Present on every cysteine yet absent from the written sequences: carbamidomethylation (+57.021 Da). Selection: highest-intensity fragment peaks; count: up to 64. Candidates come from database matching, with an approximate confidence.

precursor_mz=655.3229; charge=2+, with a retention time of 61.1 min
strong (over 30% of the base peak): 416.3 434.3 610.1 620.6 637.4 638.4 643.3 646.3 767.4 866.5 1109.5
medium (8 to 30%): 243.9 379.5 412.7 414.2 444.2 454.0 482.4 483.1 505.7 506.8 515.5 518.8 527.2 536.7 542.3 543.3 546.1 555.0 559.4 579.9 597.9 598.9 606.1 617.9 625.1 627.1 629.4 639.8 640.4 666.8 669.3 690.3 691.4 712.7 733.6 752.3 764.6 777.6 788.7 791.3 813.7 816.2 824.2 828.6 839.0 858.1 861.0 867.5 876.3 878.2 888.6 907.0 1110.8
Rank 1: AEGWVFWTWK [0.99]
Modifications: none; Elemental formula: C67H84N14O14; Precursor error: +1.6 ppm; Intensity explained: 32%; Backbone bonds with an ion: 5 of 9; Order not shown by the fragments: A1-E2, G3-W4, T8-K10
Interpreted peaks: y3 434.3, y5 767.4, y6 866.5, y8 1109.5, b4 444.2, b5 543.3, b6 690.3, y3-H2O or a4 416.3, p-H2O++ 646.3, y6 isotope 867.5

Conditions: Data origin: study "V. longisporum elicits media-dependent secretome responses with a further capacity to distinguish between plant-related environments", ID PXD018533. Source organism: Verticillium longisporum. Recorded for this sample: strain: Vl43; material: culture supernatant (exoproteome); medium: simulated xylem medium; time: 4 days in test medium after 4 days pre-culture. Digest: trypsin. The spectra come from LTQ Orbitrap Velos, and fragmentation was by CID. Fragment masses are of low resolution, good to about 0.5 m/z.